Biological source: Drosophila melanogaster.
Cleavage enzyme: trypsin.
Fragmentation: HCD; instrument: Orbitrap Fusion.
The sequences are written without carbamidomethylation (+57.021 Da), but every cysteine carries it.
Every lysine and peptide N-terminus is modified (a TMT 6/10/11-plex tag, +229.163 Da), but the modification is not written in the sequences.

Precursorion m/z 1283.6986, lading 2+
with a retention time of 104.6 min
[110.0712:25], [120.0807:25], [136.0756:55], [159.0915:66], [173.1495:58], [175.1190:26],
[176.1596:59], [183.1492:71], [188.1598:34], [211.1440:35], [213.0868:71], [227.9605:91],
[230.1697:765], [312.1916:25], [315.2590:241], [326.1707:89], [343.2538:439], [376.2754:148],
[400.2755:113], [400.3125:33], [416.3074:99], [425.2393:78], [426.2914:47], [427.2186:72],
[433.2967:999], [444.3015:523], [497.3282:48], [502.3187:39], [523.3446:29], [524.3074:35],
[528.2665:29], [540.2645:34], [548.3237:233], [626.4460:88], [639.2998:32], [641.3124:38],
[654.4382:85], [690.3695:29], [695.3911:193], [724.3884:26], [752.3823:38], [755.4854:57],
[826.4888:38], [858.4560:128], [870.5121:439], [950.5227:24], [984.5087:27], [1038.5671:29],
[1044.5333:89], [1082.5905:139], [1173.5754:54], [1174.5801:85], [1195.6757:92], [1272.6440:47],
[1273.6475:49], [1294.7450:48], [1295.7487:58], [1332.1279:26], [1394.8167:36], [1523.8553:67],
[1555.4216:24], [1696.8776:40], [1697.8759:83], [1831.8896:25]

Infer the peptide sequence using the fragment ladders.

The neutral mass is 2565.383 Da for the 2+ precursor at m/z 1283.6986.

y series, C-terminal end first, starting from the mass of water plus a proton (19.018):
y1 376.2754: +357.2576 = K(+229.16)
y2 433.2967: +57.0213 = G
y3 548.3237: +115.0270 = maybe D
y4 695.3911: +147.0674 = F
y5 858.4560: +163.0649 = Y
y6 1044.5333: +186.0773 = W
y7 1173.5754: +129.0421 = E
y8 1272.6440: +99.0686 = V
y(n) 1696.8776: +424.2336 = residues not identified by this step
Interval from the last y ion to the full peptide (MH+): 869.51 = residues not identified by this step

The b-ion series, read from the N-terminus, with a start of 1.007 (one proton):
b1 343.2538: +342.2465 = L/I with the terminal +229.16
b2 444.3015: +101.0477 = T
b4 654.4382: +210.1367 = a gap, perhaps L/I + P
b5 755.4854: +101.0472 = T
b6 870.5121: +115.0267 = D
b8 1082.5905: +212.0784 = a gap, perhaps D + P
b9 1195.6757: +113.0852 = L/I
b10 1294.7450: +99.0693 = V

From these steps alone: LT{210.1367}TD{212.0784}LVVEWYF{115.0270}GK. L stands for leucine or isoleucine, which have the same mass.

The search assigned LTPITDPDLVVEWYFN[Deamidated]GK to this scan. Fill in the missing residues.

- PI: calculated 210.137, observed 210.1367
- PD: calculated 212.080, observed 212.0784
- N[Deamidated]: calculated 115.027, observed 115.0270
Calculated mass 2565.377 Da; observed 2565.383 Da.

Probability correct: 0.99
Fragment assignments: y2 433.2967, whole tag 230.1697, b2 444.3015, b6 870.5121, b1 343.2538, a1 315.2590, y3 548.3237, y4 695.3911, y1 376.2754, b8 1082.5905, y5 858.4560, a2 416.3074, b9 1195.6757, internal-PDL 326.1707, y6 1044.5333, a4 626.4460, b4 654.4382, internal-PDLV 425.2393, internal-PITD 427.2186, internal-DP 213.0868, internal-PI-CO 183.1492, W immonium 159.0915, b10 isotope 1295.7487, b5 755.4854, Y immonium 136.0756, y7 1173.5754, y8 isotope 1273.6475, b10 1294.7450, b2-H2O 426.2914, y8 1272.6440, y12 1696.8776, internal-PDLVV 524.3074, internal-PI 211.1440, internal-PITDPD 639.2998, b3-H2O 523.3446, internal-TPI 312.1916, F immonium 120.0807